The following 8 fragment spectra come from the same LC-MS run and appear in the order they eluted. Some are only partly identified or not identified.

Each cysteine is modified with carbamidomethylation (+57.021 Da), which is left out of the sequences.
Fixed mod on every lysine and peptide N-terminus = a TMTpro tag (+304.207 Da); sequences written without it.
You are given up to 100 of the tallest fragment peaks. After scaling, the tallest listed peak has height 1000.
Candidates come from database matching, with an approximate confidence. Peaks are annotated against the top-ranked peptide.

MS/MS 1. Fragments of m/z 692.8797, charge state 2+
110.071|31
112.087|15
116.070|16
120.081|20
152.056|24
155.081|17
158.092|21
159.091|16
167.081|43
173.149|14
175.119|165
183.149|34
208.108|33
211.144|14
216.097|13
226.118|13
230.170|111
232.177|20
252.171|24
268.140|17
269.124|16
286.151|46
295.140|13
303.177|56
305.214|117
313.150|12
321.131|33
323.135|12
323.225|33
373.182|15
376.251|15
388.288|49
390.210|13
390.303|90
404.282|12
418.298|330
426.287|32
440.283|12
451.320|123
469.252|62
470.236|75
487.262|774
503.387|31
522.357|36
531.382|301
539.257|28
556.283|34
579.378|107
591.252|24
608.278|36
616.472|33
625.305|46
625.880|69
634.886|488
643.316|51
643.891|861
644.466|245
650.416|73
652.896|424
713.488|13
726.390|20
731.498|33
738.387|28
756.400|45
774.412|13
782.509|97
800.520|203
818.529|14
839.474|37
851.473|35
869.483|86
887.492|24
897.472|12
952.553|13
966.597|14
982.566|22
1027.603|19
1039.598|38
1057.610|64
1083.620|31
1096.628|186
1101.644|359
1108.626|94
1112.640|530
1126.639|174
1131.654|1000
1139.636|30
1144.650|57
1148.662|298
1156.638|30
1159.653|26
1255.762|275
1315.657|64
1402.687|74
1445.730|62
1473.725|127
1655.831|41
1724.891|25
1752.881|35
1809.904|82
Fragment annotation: immonium R-NH3 at 112.087, y1-NH3+ at 158.092, y1+ at 175.119, y2-NH3+ at 286.151, internal PSQ-H2O at 295.140, y2+ at 303.177, tag ion at 305.214, internal PSQ at 313.150, y3-NH3+ at 373.182, y3+ at 390.210, a1+ at 390.303, b1+ at 418.298, y4-H2O+ at 469.252, y4-NH3+ at 470.236, y4+ at 487.262, a2+ at 503.387, b2+ at 531.382, y5-H3PO4+ at 556.283, a3+ at 616.472, y6-H3PO4+ at 643.316, precursor-H3PO4++ at 643.891, b3+ at 644.466, b4-H2O+ at 713.488, b4+ at 731.498, y7-H3PO4+ at 756.400, b5-H3PO4+ at 800.520, y8-H3PO4+ at 869.483
ID: LIISS(+79.97)PSQR (high, 99%)
Elemental formula: C51[13C]7H103N14[15N]2O20P | Neutral mass: 1383.745 Da

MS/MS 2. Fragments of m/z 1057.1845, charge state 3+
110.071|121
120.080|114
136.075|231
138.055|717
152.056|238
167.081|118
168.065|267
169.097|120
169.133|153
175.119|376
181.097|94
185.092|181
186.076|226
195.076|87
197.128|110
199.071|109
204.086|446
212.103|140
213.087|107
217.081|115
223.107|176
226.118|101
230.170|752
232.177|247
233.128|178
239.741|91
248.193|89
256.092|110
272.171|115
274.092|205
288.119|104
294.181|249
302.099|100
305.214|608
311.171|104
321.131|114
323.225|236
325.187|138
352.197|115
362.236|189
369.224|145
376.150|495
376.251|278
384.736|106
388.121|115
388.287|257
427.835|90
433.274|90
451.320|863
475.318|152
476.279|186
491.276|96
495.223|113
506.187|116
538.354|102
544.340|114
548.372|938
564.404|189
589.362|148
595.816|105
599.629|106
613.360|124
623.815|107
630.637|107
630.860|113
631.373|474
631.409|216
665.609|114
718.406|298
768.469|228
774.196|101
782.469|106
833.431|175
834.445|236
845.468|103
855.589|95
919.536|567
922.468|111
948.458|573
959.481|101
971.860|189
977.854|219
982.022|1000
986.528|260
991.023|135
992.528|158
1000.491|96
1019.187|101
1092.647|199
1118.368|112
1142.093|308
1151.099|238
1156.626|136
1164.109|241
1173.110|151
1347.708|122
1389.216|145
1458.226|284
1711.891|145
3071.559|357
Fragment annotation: immonium Y at 136.075, tag ion at 305.214, b1+ at 362.236, y1+ at 451.320, b2+ at 476.279, y2+ at 564.404, b3+ at 589.362, b4+ at 718.406, y4+ at 782.469, b5+ at 833.431, b6+ at 948.458, y8+ at 1156.626
ID: GNLEDDSY(+79.97)STKDSGETSMLK (low, 40%); GNLEDDS(+79.97)YSTKDSGETSMLK (very low, 30%); GNLEDDSYS(+79.97)TKDSGETSMLK (very low, 10%); anything else (very low, 20%)
Neutral mass: 3168.532 Da

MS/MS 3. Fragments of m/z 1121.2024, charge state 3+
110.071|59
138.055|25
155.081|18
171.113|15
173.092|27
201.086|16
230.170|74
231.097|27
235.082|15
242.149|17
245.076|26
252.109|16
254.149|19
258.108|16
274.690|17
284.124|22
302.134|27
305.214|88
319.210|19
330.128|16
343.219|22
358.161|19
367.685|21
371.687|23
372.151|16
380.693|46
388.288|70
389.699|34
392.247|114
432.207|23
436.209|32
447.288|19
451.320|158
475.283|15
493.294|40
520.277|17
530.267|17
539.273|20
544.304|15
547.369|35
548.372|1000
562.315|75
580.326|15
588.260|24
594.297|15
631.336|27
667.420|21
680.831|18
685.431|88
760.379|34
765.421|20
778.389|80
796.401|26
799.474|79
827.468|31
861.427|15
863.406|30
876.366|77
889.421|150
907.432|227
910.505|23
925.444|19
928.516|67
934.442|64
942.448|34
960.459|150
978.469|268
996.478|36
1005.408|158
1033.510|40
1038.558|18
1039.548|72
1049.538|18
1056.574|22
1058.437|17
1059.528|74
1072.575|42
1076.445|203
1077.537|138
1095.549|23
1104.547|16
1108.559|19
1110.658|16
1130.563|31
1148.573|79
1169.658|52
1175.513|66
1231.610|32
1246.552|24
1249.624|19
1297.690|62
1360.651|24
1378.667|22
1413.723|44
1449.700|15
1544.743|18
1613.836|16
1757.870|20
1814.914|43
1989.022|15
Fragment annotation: immonium H at 110.071, internal AT-H2O at 155.081, internal AV at 171.113, internal AT at 173.092, internal EA at 201.086, internal TE at 231.097, internal LQ at 242.149, internal DE at 245.076, internal NH at 252.109, internal QE at 258.108, y2++ at 274.690, internal ATE-H2O at 284.124, internal ATE at 302.134, tag ion at 305.214, internal EEA at 330.128, y3++ at 343.219, internal LDE at 358.161, internal QEN at 372.151, b1+ at 392.247, y1+ at 451.320, b2-H2O+ at 475.283, b2+ at 493.294, y6-NH3++ at 520.277, y2+ at 548.372, b3-H2O+ at 562.315, b3+ at 580.326, y3-H2O+ at 667.420, y3+ at 685.431, b5-H3PO4+ at 778.389, y4+ at 799.474, b5+ at 876.366, b6-H3PO4+ at 907.432, y5-H2O+ at 910.505, y5+ at 928.516, b7-H3PO4+ at 978.469, b6+ at 1005.408, y6-H2O+ at 1038.558, y6-NH3+ at 1039.548, y6+ at 1056.574, b7-H2O+ at 1058.437, b7+ at 1076.445, b8-H3PO4+ at 1077.537, b9-H3PO4+ at 1148.573, y7+ at 1169.658, b8+ at 1175.513, b9+ at 1246.552, b10-H3PO4+ at 1249.624, b11-H3PO4+ at 1378.667, y9+ at 1413.723, b12-H3PO4+ at 1449.700, y11+ at 1613.836, y14+ at 1814.914
ID: STSS(+79.97)EEAVATEAGGSSLDELQENHPK (medium, 80%); STS(+79.97)SEEAVATEAGGSSLDELQENHPK (very low, 15%)
Neutral mass: 3360.585 Da

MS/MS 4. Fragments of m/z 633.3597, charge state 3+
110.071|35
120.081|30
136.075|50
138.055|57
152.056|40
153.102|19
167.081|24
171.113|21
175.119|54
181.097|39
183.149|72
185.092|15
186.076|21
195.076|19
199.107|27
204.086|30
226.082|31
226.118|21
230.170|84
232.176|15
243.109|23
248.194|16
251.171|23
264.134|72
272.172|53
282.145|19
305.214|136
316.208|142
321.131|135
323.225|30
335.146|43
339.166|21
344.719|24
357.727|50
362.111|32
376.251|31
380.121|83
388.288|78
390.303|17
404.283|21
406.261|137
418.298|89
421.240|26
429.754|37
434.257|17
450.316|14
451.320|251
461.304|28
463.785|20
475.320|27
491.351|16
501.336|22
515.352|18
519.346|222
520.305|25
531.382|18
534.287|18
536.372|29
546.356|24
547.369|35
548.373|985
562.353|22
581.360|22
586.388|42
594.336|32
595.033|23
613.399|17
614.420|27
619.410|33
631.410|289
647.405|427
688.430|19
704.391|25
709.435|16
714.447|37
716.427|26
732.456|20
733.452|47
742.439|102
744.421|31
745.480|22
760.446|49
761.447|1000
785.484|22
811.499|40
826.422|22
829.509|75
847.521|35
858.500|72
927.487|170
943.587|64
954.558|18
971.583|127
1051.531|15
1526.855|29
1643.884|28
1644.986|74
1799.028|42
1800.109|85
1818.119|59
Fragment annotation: internal PT-CO at 171.113, internal PT-H2O at 181.097, internal PT at 199.107, internal QN at 243.109, tag ion at 305.214, y3-H3PO4++ at 316.208, internal PTT(+79.97)-H2O at 362.111, internal PTT(+79.97) at 380.121, b1+ at 406.261, y1+ at 451.320, a2+ at 491.351, b2-H2O+ at 501.336, b2+ at 519.346, y2+ at 548.373, a3+ at 619.410, y3-H3PO4+ at 631.410, b3+ at 647.405, y4-H3PO4+ at 732.456, a4+ at 733.452, b4-NH3+ at 744.421, b4+ at 761.447, y5-H3PO4+ at 829.509, b5+ at 858.500, y5+ at 927.487, a6+ at 943.587, b6-NH3+ at 954.558, b6+ at 971.583
ID: TLQNPLPTT(+79.97)PK (high, 99%)
Elemental formula: C70[13C]14H143N16[15N]4O26P | Neutral mass: 1897.057 Da

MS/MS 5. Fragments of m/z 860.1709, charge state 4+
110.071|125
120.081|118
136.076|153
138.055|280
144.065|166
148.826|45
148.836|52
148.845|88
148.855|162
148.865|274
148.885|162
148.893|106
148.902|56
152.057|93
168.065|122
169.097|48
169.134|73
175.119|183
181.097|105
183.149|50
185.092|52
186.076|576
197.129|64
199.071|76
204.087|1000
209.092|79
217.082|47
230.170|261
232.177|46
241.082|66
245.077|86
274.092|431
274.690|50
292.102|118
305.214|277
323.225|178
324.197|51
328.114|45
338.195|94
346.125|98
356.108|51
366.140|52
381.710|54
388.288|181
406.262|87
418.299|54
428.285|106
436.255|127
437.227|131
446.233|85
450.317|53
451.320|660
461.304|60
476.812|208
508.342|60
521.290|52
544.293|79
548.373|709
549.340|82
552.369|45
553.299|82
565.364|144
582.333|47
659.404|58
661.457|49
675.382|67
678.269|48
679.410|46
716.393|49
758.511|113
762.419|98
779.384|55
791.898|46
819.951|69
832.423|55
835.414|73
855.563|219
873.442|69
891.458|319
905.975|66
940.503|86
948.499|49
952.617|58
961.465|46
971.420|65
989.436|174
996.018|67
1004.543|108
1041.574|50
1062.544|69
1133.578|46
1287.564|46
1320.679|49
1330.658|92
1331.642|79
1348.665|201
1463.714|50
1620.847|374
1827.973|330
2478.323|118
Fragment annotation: immonium Y at 136.076, tag ion at 305.214, internal TED-H2O at 328.114, internal TED at 346.125, b1+ at 436.255, y1+ at 451.320, b2+ at 549.340, y2+ at 565.364, internal PKE at 659.404, b4-H3PO4+ at 675.382, y3+ at 679.410, b5-H3PO4+ at 762.419, y15+++ at 779.384, b6-H3PO4+ at 891.458, y11-NH3++ at 905.975, y6+ at 940.503, b6-H2O+ at 971.420, b6+ at 989.436, y12++ at 996.018, b7-H3PO4+ at 1004.543, y11+ at 1827.973
ID: MLS(+79.97)GSELTEDYPKENDSSSNNK (high, 98%)
Elemental formula: C123[13C]21H233N30[15N]6O55PS | Neutral mass: 3436.654 Da

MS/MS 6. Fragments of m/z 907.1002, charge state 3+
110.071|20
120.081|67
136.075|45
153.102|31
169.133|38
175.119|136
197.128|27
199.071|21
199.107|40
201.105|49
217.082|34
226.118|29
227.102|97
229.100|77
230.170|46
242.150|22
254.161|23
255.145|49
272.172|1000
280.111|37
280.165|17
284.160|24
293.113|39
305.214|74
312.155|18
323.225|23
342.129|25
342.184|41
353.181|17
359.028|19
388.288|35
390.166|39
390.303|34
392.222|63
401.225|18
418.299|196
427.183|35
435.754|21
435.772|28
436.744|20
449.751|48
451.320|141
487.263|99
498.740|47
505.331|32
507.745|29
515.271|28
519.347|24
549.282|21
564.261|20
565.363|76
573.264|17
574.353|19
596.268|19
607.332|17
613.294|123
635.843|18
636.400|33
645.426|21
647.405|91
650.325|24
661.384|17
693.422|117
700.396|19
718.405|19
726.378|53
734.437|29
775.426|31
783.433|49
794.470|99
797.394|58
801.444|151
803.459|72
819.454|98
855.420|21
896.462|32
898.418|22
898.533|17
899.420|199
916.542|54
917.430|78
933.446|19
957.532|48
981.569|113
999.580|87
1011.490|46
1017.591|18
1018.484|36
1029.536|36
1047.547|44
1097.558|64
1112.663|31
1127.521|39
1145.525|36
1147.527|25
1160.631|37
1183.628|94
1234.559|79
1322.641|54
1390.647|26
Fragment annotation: immonium Y at 136.075, y1+ at 175.119, internal SE-H2O at 199.071, internal TP at 199.107, internal PM-CO at 201.105, internal SE at 217.082, internal PE at 227.102, internal PM at 229.100, internal LAG at 242.150, y2-H2O+ at 254.161, y2-NH3+ at 255.145, y2+ at 272.172, internal EY at 293.113, tag ion at 305.214, internal PED at 342.129, internal PML at 342.184, a1+ at 390.303, b1+ at 418.299, b2+ at 505.331, b3-H3PO4+ at 574.353, y5-NH3+ at 596.268, y5+ at 613.294, b4-H3PO4+ at 661.384, b5-H3PO4+ at 718.405, y6+ at 726.378, b6-H3PO4+ at 819.454, y7+ at 855.420, b6-H2O+ at 899.420, b6+ at 917.430, y8+ at 1018.484, b8-H3PO4+ at 1047.547, b8-H2O+ at 1127.521, b8+ at 1145.525, y9+ at 1147.527, b9-H3PO4+ at 1160.631, y10+ at 1234.559, y12+ at 1390.647
ID: LSS(+79.97)SGTPMLAGVSEYELPEDPR (low, 55%); LSSS(+79.97)GTPMLAGVSEYELPEDPR (low, 40%)
Neutral mass: 2718.279 Da

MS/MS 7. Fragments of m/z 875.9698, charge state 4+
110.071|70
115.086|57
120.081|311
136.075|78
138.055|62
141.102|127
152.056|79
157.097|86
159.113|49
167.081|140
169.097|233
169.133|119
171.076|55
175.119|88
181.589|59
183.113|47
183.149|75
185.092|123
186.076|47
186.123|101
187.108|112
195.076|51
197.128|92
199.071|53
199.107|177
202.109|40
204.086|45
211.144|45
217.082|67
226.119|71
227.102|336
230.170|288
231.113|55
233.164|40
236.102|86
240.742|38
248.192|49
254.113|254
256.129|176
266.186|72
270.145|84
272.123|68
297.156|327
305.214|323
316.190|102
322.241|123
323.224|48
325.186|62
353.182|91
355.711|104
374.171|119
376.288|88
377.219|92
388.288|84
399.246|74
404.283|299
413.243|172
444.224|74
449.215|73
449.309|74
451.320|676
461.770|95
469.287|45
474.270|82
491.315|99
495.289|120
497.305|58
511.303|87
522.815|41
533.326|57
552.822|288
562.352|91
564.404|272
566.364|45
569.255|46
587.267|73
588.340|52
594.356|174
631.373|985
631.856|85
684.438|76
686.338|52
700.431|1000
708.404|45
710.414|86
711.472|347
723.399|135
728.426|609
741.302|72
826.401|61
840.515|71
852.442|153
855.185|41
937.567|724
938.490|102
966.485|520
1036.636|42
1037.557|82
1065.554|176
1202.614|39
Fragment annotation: immonium F at 120.081, internal SPA at 256.129, internal TPA at 270.145, internal PAQ at 297.156, tag ion at 305.214, internal PEF at 374.171, a1+ at 376.288, b1+ at 404.283, internal PAQF at 444.224, y1+ at 451.320, y5++ at 469.287, b2+ at 491.315, b3+ at 562.352, y2+ at 564.404, y8-NH3++ at 594.356, b4-H3PO4+ at 631.373, y3+ at 711.472, b5-H3PO4+ at 728.426, b5+ at 826.401, y4+ at 840.515, y5+ at 937.567, y6+ at 1036.636, b9-H2O+ at 1202.614
ID: VSAS(+79.97)PPPVTASTPAQFTSVSPAVPEFLK (fairly high, 90%)
Elemental formula: C145[13C]14H253N32[15N]4O49P | Neutral mass: 3499.850 Da

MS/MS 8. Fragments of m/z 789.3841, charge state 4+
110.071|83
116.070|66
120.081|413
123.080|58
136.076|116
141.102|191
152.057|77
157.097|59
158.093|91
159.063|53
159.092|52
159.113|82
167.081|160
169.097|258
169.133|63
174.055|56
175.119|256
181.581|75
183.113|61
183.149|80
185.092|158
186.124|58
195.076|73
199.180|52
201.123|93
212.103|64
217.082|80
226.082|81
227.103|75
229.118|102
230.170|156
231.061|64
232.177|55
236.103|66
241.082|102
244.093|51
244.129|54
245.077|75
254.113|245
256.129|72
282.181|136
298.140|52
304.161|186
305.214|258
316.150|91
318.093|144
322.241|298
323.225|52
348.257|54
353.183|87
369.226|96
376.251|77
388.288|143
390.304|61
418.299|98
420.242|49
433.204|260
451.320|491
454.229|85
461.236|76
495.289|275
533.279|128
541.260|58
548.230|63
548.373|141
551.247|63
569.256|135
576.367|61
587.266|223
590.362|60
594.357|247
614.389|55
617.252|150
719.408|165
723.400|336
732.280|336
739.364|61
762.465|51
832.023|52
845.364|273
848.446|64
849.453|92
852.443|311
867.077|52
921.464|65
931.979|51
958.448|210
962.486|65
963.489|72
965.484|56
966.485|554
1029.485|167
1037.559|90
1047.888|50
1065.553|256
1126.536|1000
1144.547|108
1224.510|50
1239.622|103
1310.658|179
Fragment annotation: y1-NH3+ at 158.093, immonium W at 159.092, y1+ at 175.119, internal ALP at 282.181, internal VTD-H2O at 298.140, y2+ at 304.161, tag ion at 305.214, internal VTD at 316.150, y3+ at 433.204, y4+ at 548.230, internal PSSVTD at 587.266, b2+ at 590.362, y5-H3PO4+ at 617.252, b3+ at 719.408, y6-H3PO4+ at 732.280, y7-H3PO4+ at 845.364, b4+ at 848.446, y8-H3PO4+ at 958.448, b5+ at 962.486, b5+ M+1 at 963.489, y9-H3PO4+ at 1029.485, y10-H3PO4+ at 1126.536, y10+ at 1224.510, y11-H3PO4+ at 1239.622, y12-H3PO4+ at 1310.658
ID: WVEENVPSSVTDVALPALLDS(+79.97)DEER (high, 99%)
Elemental formula: C128[13C]7H214N31[15N]2O51P | Neutral mass: 3153.507 Da

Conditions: The specimen is from Mus musculus. Sample conditions: material: chondrocytes; extract: phosphopeptide enriched (Fe-NTA); fraction: 05. Proteolytic enzyme: trypsin. The instrument in this experiment was Orbitrap Fusion Lumos.